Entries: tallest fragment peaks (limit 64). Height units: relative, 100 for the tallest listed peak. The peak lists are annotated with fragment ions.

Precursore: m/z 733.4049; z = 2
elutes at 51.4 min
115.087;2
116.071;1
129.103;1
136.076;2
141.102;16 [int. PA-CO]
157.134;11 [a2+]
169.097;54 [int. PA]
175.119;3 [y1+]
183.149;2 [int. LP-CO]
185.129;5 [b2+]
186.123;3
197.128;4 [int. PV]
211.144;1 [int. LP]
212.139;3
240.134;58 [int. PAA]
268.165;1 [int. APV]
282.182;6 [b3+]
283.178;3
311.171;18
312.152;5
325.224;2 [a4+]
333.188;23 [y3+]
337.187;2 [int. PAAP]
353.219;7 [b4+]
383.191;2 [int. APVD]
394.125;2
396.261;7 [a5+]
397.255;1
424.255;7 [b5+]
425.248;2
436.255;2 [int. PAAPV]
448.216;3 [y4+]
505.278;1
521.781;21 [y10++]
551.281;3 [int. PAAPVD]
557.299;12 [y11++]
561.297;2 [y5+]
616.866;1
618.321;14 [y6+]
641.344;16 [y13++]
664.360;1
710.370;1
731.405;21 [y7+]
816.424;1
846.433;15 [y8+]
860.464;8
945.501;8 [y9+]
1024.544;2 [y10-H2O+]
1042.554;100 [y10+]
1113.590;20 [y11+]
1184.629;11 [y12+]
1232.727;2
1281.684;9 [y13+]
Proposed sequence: ALPAAPVDLGIDGTR
P(correct): 0.99
Molecular formula: C64H108N18O21
Cleavages seen: 12 of 14
Protein's organism: Frankia alni
Measured neutral mass: 1464.795 Da
Order not fixed by the main ion series: A1-L2, G13-T14

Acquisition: The biological source of the sample is Frankia alni ACN14a. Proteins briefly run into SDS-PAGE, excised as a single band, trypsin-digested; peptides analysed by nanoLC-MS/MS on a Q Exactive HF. Experimental condition: strain: ACN14a. enzyme=trypsin.